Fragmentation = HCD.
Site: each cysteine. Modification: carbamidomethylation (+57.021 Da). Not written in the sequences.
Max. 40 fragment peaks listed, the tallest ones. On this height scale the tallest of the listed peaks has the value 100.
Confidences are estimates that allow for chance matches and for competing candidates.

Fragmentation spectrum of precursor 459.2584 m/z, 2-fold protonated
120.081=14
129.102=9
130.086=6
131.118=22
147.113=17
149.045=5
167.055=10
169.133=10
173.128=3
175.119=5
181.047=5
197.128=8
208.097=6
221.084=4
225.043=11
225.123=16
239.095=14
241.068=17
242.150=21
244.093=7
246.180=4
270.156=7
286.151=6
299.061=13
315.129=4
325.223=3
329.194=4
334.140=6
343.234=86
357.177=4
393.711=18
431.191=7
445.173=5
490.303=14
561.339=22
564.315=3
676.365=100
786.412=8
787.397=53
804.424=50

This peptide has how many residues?
The peptide is 8 residues long.

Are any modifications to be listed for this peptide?
No modifications to list.

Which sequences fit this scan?
- IQDAFPVK - 0.99

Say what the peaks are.
| m/z | ion |
|---|---|
| 676.365 | y6 |
| 343.234 | y3 |
| 787.397 | y7-NH3 |
| 804.424 | y7 |
| 561.339 | y5 |
| 242.150 | b2 |
| 393.711 | y7-H2O 2+ |
| 147.113 | y1 |
| 225.123 | b2-NH3 |
| 490.303 | y4 |
| 120.081 | imm. F |
| 169.133 | PV-CO internal |
| 129.102 | y1-H2O |
| 197.128 | PV internal |
| 786.412 | y7-H2O |
| 244.093 | QD internal |
| 431.191 | DAFP internal |
| 130.086 | y1-NH3 |
| 334.140 | DAF internal |
| 357.177 | b3 |
| 315.129 | QDA internal |
| 246.180 | y2 |
| 325.223 | y3-H2O |

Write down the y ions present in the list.
y1, y2, y3, y4, y5, y6 and y7.

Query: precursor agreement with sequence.
Calculated m/z: 459.2582; error: +0.5 ppm.